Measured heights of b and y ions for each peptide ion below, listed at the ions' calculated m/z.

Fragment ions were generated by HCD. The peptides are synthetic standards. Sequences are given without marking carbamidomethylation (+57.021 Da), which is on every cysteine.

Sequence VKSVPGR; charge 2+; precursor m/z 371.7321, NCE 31
175.119	28	y1
228.171	5	b2
315.203	3	b3
322.198	10	y6^2
329.193	24	y3
414.271	13	b4
428.262	12	y4
515.294	100	y5
568.345	2	b6
643.389	8	y6

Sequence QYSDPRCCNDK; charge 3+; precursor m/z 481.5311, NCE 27
147.113	2	y1
262.140	1	y2
292.129	1	b2
376.183	1	y3
379.161	1	b3
426.676	1	y6^2
454.190	1	b7^2
475.203	100	y7^2
494.188	3	b4
532.716	1	y8^2
536.213	1	y4
576.232	7	y9^2
657.764	2	y10^2
696.244	1	y5

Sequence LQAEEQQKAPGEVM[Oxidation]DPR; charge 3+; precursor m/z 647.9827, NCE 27
175.119	2	y1
242.150	34	b2
272.172	100	y2
313.187	7	b3
442.230	1	b4
458.713	8	y8^2
478.246	1	b8^2
494.232	1	y9^2
513.764	2	b9^2
534.234	3	y4
558.279	1	y10^2
571.272	1	b5
622.309	1	y11^2
633.302	4	y5
655.323	1	b12^2
686.338	1	y12^2
699.331	2	b6
704.857	1	b13^2
750.859	6	y13^2
815.380	6	y14^2
827.389	5	b7
835.888	3	b15^2
850.899	53	y15^2
914.928	3	y16^2
916.419	31	y8
955.484	1	b8
987.456	9	y9
1026.521	9	b9
1115.551	2	y10
1243.610	1	y11

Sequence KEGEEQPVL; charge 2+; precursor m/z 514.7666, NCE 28
132.102	11	y1
231.170	2	y2
258.145	1	b2
287.129	1	b5^2
315.166	1	b3
328.223	14	y3
351.159	18	b6^2
399.685	17	b7^2
444.209	1	b4
449.219	2	b8^2
456.282	1	y4
573.251	5	b5
701.310	100	b6
798.363	2	b7
897.431	19	b8